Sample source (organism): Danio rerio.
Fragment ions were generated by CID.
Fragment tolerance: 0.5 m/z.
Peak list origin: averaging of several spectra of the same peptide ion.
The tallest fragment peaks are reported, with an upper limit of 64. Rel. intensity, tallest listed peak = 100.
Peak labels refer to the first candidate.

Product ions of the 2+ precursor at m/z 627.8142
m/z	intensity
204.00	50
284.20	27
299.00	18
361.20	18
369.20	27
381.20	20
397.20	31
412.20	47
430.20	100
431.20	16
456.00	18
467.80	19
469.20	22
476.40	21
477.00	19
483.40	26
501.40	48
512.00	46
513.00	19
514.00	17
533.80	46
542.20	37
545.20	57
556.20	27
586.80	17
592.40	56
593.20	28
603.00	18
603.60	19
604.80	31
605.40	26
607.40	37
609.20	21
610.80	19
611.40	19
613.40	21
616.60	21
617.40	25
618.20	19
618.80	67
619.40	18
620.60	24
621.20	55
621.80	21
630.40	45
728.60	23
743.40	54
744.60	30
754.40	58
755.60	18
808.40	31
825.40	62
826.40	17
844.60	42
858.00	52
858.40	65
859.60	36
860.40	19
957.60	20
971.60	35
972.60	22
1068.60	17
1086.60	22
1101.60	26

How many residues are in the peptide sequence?
12 amino acid residues.

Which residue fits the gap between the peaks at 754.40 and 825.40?
They sit 71.00 apart, and that matches alanine (A) (residue mass 71.04).

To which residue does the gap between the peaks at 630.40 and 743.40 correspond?
The distance between the peaks is 113.00, which fits the residue mass of leucine or isoleucine (L/I), 113.08.

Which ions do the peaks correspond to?
- 204.00: y2
- 284.20: b3
- 369.20: a4
- 397.20: b4
- 430.20: y4
- 431.20: y4 13C
- 501.40: y5
- 512.00: b5
- 513.00: b5 13C
- 618.80: parent-H2O 2+
- 630.40: y6
- 743.40: y7
- 744.60: y7 13C
- 754.40: b7
- 755.60: b7 13C
- 825.40: b8
- 826.40: b8 13C
- 858.40: y8
- 859.60: y8 13C
- 971.60: y9
- 972.60: y9 13C

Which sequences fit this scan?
{"GPEIDIEAPEGK": "confident, 99%"}

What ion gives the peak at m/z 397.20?
The ion b4 gives the peak at m/z 397.20; it corresponds to the first 4 residues (GPEI), charge 1+.

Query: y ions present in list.
y2, y4, y5, y6, y7, y8 and y9.